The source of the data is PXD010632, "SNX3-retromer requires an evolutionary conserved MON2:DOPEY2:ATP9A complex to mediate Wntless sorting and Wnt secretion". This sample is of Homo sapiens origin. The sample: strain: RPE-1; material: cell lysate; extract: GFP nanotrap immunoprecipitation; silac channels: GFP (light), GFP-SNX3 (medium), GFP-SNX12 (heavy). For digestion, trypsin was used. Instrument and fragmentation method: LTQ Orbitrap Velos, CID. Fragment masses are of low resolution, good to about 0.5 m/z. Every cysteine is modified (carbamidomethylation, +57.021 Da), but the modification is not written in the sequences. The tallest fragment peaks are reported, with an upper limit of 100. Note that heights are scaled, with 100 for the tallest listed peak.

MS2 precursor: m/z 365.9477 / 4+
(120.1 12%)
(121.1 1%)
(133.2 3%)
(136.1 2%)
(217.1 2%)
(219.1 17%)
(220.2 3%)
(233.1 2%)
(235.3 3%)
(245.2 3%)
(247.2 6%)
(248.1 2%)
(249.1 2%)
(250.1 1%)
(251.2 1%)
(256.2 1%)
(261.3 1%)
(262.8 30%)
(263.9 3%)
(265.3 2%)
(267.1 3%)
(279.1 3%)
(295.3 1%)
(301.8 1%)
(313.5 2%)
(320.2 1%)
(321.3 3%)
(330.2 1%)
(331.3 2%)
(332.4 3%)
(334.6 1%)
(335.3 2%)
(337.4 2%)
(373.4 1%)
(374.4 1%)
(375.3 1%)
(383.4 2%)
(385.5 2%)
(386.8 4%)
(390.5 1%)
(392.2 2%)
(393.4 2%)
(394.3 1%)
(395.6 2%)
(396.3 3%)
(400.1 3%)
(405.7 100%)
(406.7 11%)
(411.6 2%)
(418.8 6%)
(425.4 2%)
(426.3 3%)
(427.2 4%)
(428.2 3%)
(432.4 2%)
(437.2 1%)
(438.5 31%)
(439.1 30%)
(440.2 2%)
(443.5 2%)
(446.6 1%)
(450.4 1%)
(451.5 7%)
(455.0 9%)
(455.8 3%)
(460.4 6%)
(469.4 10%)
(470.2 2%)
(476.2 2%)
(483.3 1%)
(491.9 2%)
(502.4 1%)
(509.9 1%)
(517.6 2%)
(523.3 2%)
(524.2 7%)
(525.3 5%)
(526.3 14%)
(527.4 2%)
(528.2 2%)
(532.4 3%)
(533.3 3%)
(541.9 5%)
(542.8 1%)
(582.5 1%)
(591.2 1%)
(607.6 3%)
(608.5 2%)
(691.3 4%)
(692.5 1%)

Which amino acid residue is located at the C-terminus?
K = lysine.

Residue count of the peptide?
Residue count: 11.

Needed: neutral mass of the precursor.
Evaluating 4 × (m/z − 1.00728) gives 1459.762 Da.

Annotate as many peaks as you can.
427.2 y3 +FEK(+4.03), 331.3 y5²⁺ +HP, 526.3 y8²⁺ +K(+4.03)EE, 405.7 y9³⁺ +Y, 438.5 y10³⁺ +V, 247.2 b2 +FV, 469.4 b7²⁺, 219.1 a2, 262.8 y4²⁺ or b4-H2O²⁺, 120.1 imm. F

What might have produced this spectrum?
FVYK(+4.03)EEHPFEK(+4.03)
Est. probability: 99%

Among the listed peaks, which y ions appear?
y3, y5, y8, y9 and y10.

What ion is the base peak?
The peak at m/z 405.7 is assigned to y9³⁺, which represents the last 9 residues (YKEEHPFEK), charge 3+.

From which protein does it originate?
Gamma-aminobutyric acid receptor-associated protein (GABARAP, O95166), residues 3 to 13.